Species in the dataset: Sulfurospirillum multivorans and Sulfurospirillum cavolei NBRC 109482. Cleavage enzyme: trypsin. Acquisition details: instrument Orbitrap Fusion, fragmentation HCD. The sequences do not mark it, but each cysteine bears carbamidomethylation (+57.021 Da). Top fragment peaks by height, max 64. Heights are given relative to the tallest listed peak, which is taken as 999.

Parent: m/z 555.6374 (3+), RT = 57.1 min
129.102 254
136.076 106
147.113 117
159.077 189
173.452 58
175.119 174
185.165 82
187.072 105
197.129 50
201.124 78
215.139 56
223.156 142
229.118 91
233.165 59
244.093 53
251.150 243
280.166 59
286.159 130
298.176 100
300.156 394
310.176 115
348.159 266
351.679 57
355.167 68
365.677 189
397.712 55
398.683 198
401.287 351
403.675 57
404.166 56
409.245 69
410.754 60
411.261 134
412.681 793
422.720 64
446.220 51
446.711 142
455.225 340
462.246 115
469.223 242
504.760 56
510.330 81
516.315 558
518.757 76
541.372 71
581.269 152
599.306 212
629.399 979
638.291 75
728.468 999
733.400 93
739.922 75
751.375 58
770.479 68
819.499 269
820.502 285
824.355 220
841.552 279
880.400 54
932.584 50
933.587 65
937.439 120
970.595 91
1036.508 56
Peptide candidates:
1. DAKEHNEIVLDLLR | 0.70
2. DAKEHNEIVLDILR | 0.30
Leucine and isoleucine cannot be told apart here.
Measured neutral mass: 1663.890 Da
Annotated peaks under the best match:
ion	m/z
a2	159.077
y1	175.119
b2	187.072
int(LD-CO)	201.124
int(LD)	229.118
int(NE)	244.093
b6^2	348.159
y3	401.287
b7-H2O^2	403.675
b7-NH3^2	404.166
b7^2	412.681
b8^2	469.223
y4	516.315
b9^2	518.757
b5	581.269
y5	629.399
y6	728.468
y12^2	739.922
b7	824.355
y7	841.552
b8	937.439
y8	970.595
b9	1036.508